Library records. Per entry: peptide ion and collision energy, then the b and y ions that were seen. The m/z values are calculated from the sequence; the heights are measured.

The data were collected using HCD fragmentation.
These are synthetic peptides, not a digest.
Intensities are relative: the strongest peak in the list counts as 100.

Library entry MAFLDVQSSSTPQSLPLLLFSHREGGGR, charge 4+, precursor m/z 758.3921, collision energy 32
175.119 3 y1
203.085 14 b2
316.167 1 y6++
346.183 4 y4
350.153 19 b3
384.697 1 y7++
428.213 1 y8++
463.237 4 b4
480.269 8 y13+++
501.747 4 y9++
517.963 1 y14+++
558.289 6 y10++
578.264 11 b5
614.831 8 y11++
622.011 34 y17+++
631.327 1 y6
655.694 3 y18+++
671.373 5 y12++
677.333 9 b6
719.899 100 y13++
776.441 10 y14++
805.391 5 b7
819.957 35 y15++
883.987 11 y16++
892.423 2 b8
932.513 74 y17++
943.495 1 y26+++
979.455 2 b9
983.037 5 y18++
1002.486 1 y9
1026.553 7 y19++
1070.069 3 y20++
1113.585 6 y21++
1167.535 1 b11
1177.614 1 y22++

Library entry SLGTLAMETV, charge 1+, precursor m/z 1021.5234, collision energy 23
359.193 6 b4
472.277 11 b5
543.314 42 b6
550.254 15 y5
663.338 13 y6
674.354 38 b7
803.397 100 b8
821.407 14 y8
904.444 66 b9

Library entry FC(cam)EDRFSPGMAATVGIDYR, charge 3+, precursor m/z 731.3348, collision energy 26
175.119 5 y1
308.106 4 b2
338.182 38 y2
453.209 7 y3
548.729 18 b9++
566.293 11 y4
614.250 25 b10++
623.315 100 y5
625.814 13 y12++
649.768 63 b11++
685.287 24 b12++
722.383 55 y6
735.811 15 b13++
823.431 52 y7
894.468 35 y8
942.377 23 b7
942.949 12 y17++
965.505 18 y9
1022.964 3 y18++
1096.452 15 b9
1153.567 3 y11
1227.492 12 b10
1250.620 3 y12
1298.529 5 b11
1369.566 3 b12

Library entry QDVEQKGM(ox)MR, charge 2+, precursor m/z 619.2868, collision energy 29
175.119 18 y1
244.093 35 b2
343.161 21 b3
497.744 100 y8++
510.216 86 y4
638.311 36 y5
766.370 66 y6
895.412 25 y7

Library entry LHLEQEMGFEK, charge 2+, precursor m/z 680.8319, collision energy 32
147.113 9 y1
251.150 100 b2
276.155 8 y2
364.234 24 b3
423.224 6 y3
469.724 1 b8++
480.245 15 y4
493.277 5 b4
611.286 16 y5
621.336 2 b5
624.290 58 y10++
740.328 8 y6
750.378 6 b6
868.387 10 y7
881.419 3 b7
938.440 6 b8
997.430 32 y8
1085.508 4 b9
1110.514 73 y9
1214.551 3 b10
1247.573 1 y10

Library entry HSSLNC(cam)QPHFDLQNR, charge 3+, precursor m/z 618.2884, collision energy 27
175.119 5 y1
225.098 38 b2
270.132 1 b5++
289.162 3 y2
312.130 1 b3
350.148 8 b6++
414.177 2 b7++
417.220 2 y3
425.214 2 b4
465.233 6 y7++
513.759 30 y8++
530.305 15 y4
531.233 17 b9++
539.257 9 b5
604.767 5 b10++
645.331 17 y5
657.804 6 y10++
662.280 7 b11++
699.288 4 b6
714.826 14 y11++
718.822 2 b12++
771.368 13 y12++
782.852 4 b13++
792.400 31 y6
814.884 74 y13++
827.346 15 b7
858.400 100 y14++
924.399 2 b8
929.459 12 y7
1026.512 48 y8
1154.570 2 y9
1314.601 2 y10

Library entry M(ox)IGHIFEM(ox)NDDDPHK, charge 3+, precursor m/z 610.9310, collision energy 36
147.113 16 y1
191.116 6 y3++
261.127 9 b2
284.172 25 y2
318.148 9 b3
381.224 100 y3
455.207 17 b4
496.251 11 y4
568.291 17 b5
611.278 14 y5
715.360 14 b6
726.305 15 y6
840.348 17 y7
844.402 18 b7

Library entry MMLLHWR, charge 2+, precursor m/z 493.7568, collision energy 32
175.119 17 y1
263.088 50 b2
306.174 10 y4++
361.198 24 y2
362.716 17 y5++
376.172 17 b3
428.237 15 y6++
498.257 59 y3
611.341 66 y4
626.315 2 b5
724.425 100 y5
855.466 48 y6

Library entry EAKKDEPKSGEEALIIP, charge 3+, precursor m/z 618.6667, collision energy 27
116.071 46 y1
229.155 12 y2
572.304 2 b5
600.299 19 b11++
700.339 14 b13++
701.346 5 b6
756.881 72 b14++
813.423 100 b15++
869.965 44 b16++
1512.754 1 b14

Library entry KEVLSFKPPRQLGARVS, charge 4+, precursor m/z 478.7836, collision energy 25
106.050 3 y1
258.145 1 b2
357.213 2 b3
360.881 22 y10+++
361.219 11 y3
394.905 1 b10+++
403.579 2 y11+++
416.750 2 b7++
432.257 1 y4
437.591 1 b11+++
452.602 2 y12+++
465.276 3 b8++
475.286 23 b12+++
481.612 3 y13+++
489.278 1 y5
492.291 8 y9++
519.307 2 y14+++
540.817 100 y10++
552.330 9 y15+++
557.329 3 b5
595.344 38 y16+++
604.865 6 y11++
678.399 1 y12++
704.398 10 b6
721.915 3 y13++
832.493 2 b7

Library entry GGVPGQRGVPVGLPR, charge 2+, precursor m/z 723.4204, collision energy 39
115.050 4 b2
175.119 100 y1
214.119 15 b3
272.172 38 y2
442.277 25 y4
475.798 9 y9++
616.865 32 y12++
638.398 89 y6
794.488 37 y8
808.442 14 b9
1061.585 37 b12
1174.669 21 b13

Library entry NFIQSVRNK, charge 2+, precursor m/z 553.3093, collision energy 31
147.113 2 y1
261.156 6 y2
262.119 56 b2
366.212 5 y6++
375.203 29 b3
417.257 7 y3
422.754 21 y7++
496.288 14 y8++
503.261 1 b4
516.325 7 y4
603.357 44 y5
731.416 100 y6
844.500 68 y7
959.506 3 b8
991.568 2 y8

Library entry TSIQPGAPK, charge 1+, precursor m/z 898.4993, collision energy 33
147.113 1 y1
189.087 5 b2
244.166 41 y2
302.171 6 b3
315.203 6 y3
372.224 3 y4
430.230 10 b4
469.277 100 y5
527.282 3 b5
584.304 2 b6
597.336 3 y6
655.341 10 b7
710.420 3 y7

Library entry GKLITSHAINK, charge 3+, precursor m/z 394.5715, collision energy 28
147.113 68 y1
186.124 76 b2
261.156 16 y2
291.672 28 y5++
299.208 24 b3
335.188 17 y6++
369.219 14 b7++
374.240 9 y3
385.711 61 y7++
404.737 8 b8++
412.292 7 b4
442.253 70 y8++
445.277 36 y4
461.279 7 b9++
498.795 100 y9++
582.336 22 y5
669.368 25 y6
770.416 100 y7
883.500 7 y8